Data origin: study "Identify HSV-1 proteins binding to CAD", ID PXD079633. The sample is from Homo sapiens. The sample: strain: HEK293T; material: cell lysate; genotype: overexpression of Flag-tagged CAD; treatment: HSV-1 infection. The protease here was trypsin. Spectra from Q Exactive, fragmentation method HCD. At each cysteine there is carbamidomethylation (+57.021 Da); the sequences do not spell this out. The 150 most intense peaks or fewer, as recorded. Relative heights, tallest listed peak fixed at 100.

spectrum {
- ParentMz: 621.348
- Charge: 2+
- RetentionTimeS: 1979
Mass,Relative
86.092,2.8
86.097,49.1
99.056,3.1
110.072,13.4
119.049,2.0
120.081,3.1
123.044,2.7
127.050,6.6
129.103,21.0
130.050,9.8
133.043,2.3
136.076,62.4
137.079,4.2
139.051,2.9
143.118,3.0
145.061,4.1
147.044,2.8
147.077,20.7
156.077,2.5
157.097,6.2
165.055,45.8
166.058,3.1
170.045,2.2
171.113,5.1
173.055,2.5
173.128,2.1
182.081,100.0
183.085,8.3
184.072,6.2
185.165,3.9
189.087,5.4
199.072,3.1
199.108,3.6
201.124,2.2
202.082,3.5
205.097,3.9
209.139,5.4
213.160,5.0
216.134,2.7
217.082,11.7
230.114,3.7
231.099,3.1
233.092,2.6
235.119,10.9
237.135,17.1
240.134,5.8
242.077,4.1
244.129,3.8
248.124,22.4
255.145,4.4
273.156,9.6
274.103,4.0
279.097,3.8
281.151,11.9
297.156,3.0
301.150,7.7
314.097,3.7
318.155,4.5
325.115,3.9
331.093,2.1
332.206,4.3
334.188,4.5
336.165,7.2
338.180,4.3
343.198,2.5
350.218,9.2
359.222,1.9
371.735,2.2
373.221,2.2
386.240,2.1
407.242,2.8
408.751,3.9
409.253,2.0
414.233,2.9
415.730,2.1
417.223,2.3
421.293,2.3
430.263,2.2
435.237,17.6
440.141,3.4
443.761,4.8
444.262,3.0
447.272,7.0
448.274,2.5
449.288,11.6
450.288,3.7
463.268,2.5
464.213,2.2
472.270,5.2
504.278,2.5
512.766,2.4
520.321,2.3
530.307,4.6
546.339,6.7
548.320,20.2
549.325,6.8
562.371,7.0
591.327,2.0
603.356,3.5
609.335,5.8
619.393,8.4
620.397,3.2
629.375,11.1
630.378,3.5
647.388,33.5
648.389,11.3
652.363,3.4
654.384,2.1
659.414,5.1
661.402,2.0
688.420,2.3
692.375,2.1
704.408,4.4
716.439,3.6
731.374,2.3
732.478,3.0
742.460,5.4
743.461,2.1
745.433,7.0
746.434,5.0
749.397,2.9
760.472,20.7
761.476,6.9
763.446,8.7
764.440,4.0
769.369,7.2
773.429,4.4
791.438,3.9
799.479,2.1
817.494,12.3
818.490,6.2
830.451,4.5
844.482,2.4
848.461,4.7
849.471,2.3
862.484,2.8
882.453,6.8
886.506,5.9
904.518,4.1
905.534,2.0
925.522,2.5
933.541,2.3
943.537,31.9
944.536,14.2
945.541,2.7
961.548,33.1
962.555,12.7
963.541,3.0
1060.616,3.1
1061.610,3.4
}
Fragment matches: 86.097: imm(L/I), 110.072: imm(H), 127.050: internal GS-H2O, 129.103: internal GV-CO, 136.076: imm(Y), 137.079: imm(Y) isotope, 145.061: internal GS, 157.097: internal GV, 171.113: a2, 182.081: y1, 183.085: y1 isotope, 184.072: internal GSG-H2O, 185.165: internal VL-CO, 199.108: b2, 202.082: internal GSG, 209.139: internal HV-CO, 213.160: internal VL, 235.119: internal PH, 237.135: internal HV, 244.129: internal SGV, 281.151: y2, 301.150: internal GSGV, 318.155: b3-H2O, 334.188: internal PHV, 336.165: b3, 350.218: internal HVL, 371.735: b7-H2O^2, 407.242: a4, 417.223: b4-H2O, 435.237: b4, 443.761: b9-H2O^2, 444.262: b9-H2O^2 isotope, 447.272: internal PHVL, 448.274: internal PHVL isotope, 449.288: internal HVLV, 450.288: internal HVLV isotope, 464.213: y5-H2O, 472.270: b10-H2O^2, 520.321: a5, 530.307: b5-H2O, 546.339: internal PHVLV, 548.320: b5, 549.325: b5 isotope, 619.393: a6, 620.397: a6 isotope, 629.375: b6-H2O, 630.378: b6-H2O isotope, 647.388: b6, 648.389: b6 isotope, 732.478: a7, 742.460: b7-H2O, 743.461: b7-H2O isotope, 760.472: b7, 761.476: b7 isotope, 799.479: b8-H2O, 817.494: b8, 818.490: b8 isotope, 904.518: b9, 943.537: b10-H2O, 944.536: b10-H2O isotope, 945.541: b10-H2O 2nd isotope, 961.548: b10, 962.555: b10 isotope, 1060.616: b11, 1061.610: b11 isotope
Suggested sequence: TPHVLVLGSGVY
How sure: 99%
Could also be: nothing close
PTMs: none
Chemical formula: C58H92N14O16
Monoisotopic mass: 1240.6816 Da
Share of listed intensity explained: 65%
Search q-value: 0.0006
Taxon: Homo sapiens
Neutral mass: 1240.681 Da
Specificity: one end was not made by the enzyme